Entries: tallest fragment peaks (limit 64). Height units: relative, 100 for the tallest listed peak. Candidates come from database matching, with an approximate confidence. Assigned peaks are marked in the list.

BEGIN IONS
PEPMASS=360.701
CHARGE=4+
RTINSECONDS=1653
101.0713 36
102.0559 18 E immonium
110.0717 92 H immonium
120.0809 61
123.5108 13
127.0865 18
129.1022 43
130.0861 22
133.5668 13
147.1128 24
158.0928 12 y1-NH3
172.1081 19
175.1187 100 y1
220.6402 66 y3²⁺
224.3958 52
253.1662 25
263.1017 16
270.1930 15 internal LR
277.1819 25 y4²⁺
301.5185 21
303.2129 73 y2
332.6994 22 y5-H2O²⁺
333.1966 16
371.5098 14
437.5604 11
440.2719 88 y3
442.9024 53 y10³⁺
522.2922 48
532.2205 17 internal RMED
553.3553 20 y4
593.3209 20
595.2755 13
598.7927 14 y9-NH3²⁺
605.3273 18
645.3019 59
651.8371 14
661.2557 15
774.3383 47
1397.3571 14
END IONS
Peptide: LLRMEDELHKR
Assignment confidence: confident, 98%
Also possible: n/a
PTMs: none
Formula: C61H106N20O18S
Calculated monoisotopic mass: 1438.7715 Da
Intensity explained: 49%
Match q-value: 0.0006
Protein: ATP-dependent Clp protease ATP-binding subunit (OGH68_20580, A0ABY6ICN5)
Taxon: Streptomyces peucetius
Stretches of unproven order: L2-E7

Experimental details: Sample organism: Streptomyces peucetius subsp. caesius. Proteolysis was carried out with trypsin. Spectra were recorded on Q Exactive HF using HCD fragmentation.